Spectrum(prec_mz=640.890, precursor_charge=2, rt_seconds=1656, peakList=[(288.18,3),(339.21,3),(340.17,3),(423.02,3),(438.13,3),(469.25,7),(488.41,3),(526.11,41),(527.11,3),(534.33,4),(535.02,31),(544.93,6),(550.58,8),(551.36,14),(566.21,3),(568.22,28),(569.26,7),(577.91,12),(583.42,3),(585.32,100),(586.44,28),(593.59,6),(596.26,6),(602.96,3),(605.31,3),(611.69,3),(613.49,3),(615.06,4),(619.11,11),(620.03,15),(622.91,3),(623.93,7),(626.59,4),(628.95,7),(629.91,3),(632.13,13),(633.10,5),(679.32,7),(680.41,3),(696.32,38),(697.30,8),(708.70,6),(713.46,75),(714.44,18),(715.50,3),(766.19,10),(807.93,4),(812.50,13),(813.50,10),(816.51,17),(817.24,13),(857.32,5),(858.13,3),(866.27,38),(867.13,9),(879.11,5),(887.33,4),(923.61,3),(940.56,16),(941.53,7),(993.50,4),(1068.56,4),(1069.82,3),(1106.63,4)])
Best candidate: VLQQVQPSLIR
Certainty: very high
Could also be: nothing close
Molecular formula: C57H101N17O16; Theoretical neutral mass: 1279.7612 Da; Matched intensity: 58%; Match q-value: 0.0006; Protein match: carboxypeptidase Taq (Tb11.02.0100, Q386R0); Location: 338-348; Protein's organism: Trypanosoma brucei
Explained peaks: 288.18 y2, 488.41 y4, 585.32 y5, 713.46 y6, 812.50 y7, 940.56 y8, 1068.56 y9, 535.02 y9++, 469.25 b4, 568.22 b5, 696.32 b6, 993.50 b9, 1106.63 b10, 923.61 y8-NH3, 551.36 b5-NH3, 679.32 b6-NH3, 632.13 precursor-H2O++, 569.26 b5 isotope, 586.44 y5 isotope, 680.41 b6-NH3 isotope, 697.30 b6 isotope, 714.44 y6 isotope, 941.53 y8 isotope

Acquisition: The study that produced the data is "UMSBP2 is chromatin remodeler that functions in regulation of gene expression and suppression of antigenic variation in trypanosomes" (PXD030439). Sampled organism(s): Trypanosoma brucei. Experimental condition: material: cell lysate; treatment: affinity pull-down with TbUMSBP2 bait; extract: high-salt eluate, SDS-PAGE gel band, tryptic digest. Proteins were proteolysed with trypsin. MS instrument: LTQ Orbitrap | fragmentation: CID. Fragment m/z values are accurate only to about 0.5.